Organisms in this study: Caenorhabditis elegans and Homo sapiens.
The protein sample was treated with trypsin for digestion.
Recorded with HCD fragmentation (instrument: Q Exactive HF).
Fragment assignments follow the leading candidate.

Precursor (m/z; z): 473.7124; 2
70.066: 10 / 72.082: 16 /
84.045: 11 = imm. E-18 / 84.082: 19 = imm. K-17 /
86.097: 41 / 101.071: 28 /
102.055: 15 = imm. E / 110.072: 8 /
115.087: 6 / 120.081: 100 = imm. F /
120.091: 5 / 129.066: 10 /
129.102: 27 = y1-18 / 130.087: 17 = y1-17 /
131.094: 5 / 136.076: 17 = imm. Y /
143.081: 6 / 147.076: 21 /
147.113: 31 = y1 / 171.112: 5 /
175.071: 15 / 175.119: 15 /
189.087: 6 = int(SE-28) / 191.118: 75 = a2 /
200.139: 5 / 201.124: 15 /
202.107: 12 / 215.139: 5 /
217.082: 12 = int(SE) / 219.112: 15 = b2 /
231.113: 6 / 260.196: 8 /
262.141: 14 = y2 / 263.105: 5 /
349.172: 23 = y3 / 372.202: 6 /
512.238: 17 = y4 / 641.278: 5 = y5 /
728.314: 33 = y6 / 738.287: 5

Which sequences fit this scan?
AFSEYSDK, probability 99%